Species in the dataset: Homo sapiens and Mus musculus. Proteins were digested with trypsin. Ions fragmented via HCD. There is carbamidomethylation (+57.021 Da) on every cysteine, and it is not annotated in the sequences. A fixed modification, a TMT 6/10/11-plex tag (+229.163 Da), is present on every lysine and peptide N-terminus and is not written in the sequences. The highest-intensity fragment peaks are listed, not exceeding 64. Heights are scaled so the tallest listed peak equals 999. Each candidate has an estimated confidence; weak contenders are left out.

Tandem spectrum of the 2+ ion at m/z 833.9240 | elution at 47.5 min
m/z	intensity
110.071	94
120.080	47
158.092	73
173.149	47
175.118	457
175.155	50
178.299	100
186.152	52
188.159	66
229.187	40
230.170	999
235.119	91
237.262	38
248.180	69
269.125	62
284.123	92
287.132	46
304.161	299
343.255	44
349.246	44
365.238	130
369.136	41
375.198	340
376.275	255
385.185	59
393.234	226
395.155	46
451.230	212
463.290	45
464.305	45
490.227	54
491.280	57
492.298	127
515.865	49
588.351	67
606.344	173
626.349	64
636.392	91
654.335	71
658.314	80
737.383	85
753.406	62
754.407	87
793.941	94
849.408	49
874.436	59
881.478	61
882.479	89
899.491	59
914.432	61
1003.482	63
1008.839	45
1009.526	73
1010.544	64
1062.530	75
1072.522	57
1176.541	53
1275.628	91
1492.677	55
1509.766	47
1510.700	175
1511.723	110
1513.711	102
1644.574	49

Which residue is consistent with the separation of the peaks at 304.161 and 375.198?
The separation is 71.037, consistent with alanine (A) at residue mass 71.037.

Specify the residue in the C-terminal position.
R, arginine.

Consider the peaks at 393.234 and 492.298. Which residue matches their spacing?
The residue mass of valine (V) is 99.068, which matches the gap of 99.064.

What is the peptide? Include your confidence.
YVNFQQPADAER
Chance of being right: 0.99

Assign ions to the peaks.
Imm-F	120.080
y1-NH3	158.092
y1	175.118
intact tag	230.170
internal-PAD	284.123
y2-NH3	287.132
y2	304.161
a1	365.238
y3	375.198
b1	393.234
a2	464.305
y4	490.227
b2	492.298
b3	606.344
y6	658.314
b4	753.406
b5	881.478
y8	914.432
b6	1009.526
b9-NH3	1275.628

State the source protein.
Polyadenylate-binding protein 1 (PABPC1, P11940, Homo sapiens), residues 56 to 67; it is shared, with other genes numbering 3.

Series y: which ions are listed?
y1, y2, y3, y4, y6 and y8.

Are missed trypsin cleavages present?
It has none.